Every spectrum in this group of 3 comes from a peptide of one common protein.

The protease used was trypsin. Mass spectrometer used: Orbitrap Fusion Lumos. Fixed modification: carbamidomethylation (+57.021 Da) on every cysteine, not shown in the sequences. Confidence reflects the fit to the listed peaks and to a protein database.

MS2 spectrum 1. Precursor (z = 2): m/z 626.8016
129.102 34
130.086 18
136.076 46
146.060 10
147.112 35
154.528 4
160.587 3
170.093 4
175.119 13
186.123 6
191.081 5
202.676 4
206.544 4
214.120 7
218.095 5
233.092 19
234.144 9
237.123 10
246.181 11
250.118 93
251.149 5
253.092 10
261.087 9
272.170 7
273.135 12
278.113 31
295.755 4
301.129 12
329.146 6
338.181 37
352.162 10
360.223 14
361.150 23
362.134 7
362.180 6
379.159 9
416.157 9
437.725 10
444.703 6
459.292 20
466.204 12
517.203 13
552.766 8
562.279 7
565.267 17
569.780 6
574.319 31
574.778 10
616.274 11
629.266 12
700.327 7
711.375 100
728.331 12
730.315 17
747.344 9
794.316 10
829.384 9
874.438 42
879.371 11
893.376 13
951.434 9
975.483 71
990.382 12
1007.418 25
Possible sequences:
- NYTYHDVNVK: 0.99
Peak annotations: 129.102 is y1-18 | 130.086 is y1-17 | 136.076 is immonium Y | 147.112 is y1 | 186.123 is int. VN-28 | 214.120 is int. VN | 246.181 is y2 | 250.118 is a2 | 253.092 is int. HD | 261.087 is b2-17 | 273.135 is int. YH-28 | 278.113 is b2 | 301.129 is int. YH | 329.146 is int. DVN | 352.162 is int. HDV | 360.223 is y3 | 361.150 is b3-18 | 362.134 is b3-17 | 379.159 is b3 | 416.157 is int. YHD | 437.725 is y7^2 | 459.292 is y4 | 466.204 is int. HDVN | 517.203 is int. TYHD | 569.780 is y9^2 | 574.319 is y5 | 711.375 is y6 | 794.316 is b6 | 874.438 is y7 | 893.376 is b7 | 975.483 is y8 | 990.382 is b8-17 | 1007.418 is b8

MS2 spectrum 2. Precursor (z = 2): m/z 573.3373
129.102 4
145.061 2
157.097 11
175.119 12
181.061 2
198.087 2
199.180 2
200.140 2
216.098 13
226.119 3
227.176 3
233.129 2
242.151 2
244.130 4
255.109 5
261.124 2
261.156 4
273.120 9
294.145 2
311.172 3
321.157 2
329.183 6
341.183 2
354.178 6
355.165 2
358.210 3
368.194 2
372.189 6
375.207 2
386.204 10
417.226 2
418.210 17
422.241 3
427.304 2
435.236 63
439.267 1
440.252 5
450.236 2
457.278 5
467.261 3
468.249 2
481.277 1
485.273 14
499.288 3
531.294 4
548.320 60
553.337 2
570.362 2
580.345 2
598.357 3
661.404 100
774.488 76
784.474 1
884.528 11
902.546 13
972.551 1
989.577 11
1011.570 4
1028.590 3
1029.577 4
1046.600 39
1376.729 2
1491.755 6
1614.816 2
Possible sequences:
- VGSQLIIPYR: 0.99
Peak annotations: 129.102 is a2 | 145.061 is int. GS | 157.097 is b2 | 175.119 is y1 | 198.087 is int. SQ-18 | 199.180 is int. LI-28 | 216.098 is int. SQ | 226.119 is b3-18 | 227.176 is int. LI | 233.129 is int. PY-28 | 242.151 is int. QL | 244.130 is b3 | 255.109 is int. GSQ-18 | 261.124 is int. PY | 273.120 is int. GSQ | 311.172 is int. SQL-18 | 321.157 is y2-17 | 329.183 is int. SQL | 354.178 is b4-18 | 355.165 is b4-17 | 372.189 is b4 | 386.204 is int. GSQL | 417.226 is y3-18 | 418.210 is y3-17 | 435.236 is y3 | 457.278 is a5 | 467.261 is b5-18 | 468.249 is b5-17 | 485.273 is b5 | 531.294 is y4-17 | 548.320 is y4 | 570.362 is a6 | 580.345 is b6-18 | 598.357 is b6 | 661.404 is y5 | 774.488 is y6 | 902.546 is y7 | 972.551 is y8-17 | 989.577 is y8 | 1028.590 is y9-18 | 1029.577 is y9-17 | 1046.600 is y9

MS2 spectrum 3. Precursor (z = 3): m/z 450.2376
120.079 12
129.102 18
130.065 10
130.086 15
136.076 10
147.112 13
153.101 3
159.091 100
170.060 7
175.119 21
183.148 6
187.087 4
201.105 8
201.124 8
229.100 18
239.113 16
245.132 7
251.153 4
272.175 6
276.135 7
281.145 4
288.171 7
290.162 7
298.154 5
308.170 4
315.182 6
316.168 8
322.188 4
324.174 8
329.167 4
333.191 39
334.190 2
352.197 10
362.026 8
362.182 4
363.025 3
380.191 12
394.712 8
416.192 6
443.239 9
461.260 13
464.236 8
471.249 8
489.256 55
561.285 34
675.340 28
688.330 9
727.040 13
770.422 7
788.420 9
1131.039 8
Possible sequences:
- HTIHWLPMWK: 0.99
Peak annotations: 129.102 is y1-18 | 130.086 is y1-17 | 147.112 is y1 | 159.091 is immonium W | 201.105 is int. PM-28 | 229.100 is int. PM | 239.113 is b2 | 245.132 is b4^2 | 281.145 is y4^2 | 315.182 is y2-18 | 316.168 is y2-17 | 329.167 is b5-18^2 | 333.191 is y2 | 334.190 is b3-18 | 352.197 is b3 | 394.712 is b6^2 | 443.239 is b7^2 | 461.260 is a4 | 464.236 is y3 | 471.249 is b4-18 | 489.256 is b4 | 561.285 is y4 | 675.340 is b5 | 788.420 is b6

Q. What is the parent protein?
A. NADH dehydrogenase [ubiquinone] 1 alpha subcomplex subunit 9, mitochondrial (g.19242, A0A1B6FU20, Cuerna arida).

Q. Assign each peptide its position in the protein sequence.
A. VGSQLIIPYR (94-103), NYTYHDVNVK (156-165), HTIHWLPMWK (248-257).

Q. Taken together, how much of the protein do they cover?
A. 30 of 262 amino acid residues (11%).